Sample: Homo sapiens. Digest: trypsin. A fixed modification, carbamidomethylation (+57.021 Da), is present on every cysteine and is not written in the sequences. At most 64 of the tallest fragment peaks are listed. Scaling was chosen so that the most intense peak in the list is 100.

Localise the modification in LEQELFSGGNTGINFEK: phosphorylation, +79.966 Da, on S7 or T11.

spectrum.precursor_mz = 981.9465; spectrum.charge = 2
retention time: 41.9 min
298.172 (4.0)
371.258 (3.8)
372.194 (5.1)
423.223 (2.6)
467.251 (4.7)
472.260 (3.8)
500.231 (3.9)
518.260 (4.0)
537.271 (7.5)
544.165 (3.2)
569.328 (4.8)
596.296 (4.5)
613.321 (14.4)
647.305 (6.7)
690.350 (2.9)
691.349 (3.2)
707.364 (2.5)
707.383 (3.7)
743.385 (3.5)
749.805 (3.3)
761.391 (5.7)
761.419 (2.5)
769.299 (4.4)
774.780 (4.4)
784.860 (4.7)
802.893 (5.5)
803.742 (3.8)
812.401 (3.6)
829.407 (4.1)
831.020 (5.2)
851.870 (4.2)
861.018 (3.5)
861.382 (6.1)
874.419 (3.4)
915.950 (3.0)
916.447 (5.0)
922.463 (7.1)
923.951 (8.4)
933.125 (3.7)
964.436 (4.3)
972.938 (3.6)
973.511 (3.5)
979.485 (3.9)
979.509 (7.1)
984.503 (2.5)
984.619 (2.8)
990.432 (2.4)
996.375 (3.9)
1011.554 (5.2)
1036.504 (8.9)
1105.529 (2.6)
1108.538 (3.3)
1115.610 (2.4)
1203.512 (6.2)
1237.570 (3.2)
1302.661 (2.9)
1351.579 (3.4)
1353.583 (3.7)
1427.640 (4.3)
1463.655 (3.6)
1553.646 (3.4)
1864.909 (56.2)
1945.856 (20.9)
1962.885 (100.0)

The modification is on S7: LEQELFS(+79.97)GGNTGINFEK. Looking at y8 at 922.463, y9 at 979.485 and y10 at 1036.504, the match is with S7, not with T11.

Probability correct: 99%
Peak annotations:
m/z 423.223: y3
m/z 500.231: b4
m/z 537.271: y4
m/z 596.296: b5-NH3
m/z 613.321: b5
m/z 690.350: y6-NH3
m/z 707.364: y6
m/z 829.407: b7-H3PO4
m/z 851.870: y15-H2O++
m/z 922.463: y8
m/z 972.938: p-H2O++
m/z 979.485: y9
m/z 1036.504: y10
m/z 1105.529: y11-H3PO4
m/z 1203.512: y11
m/z 1463.655: y13
m/z 1962.885: p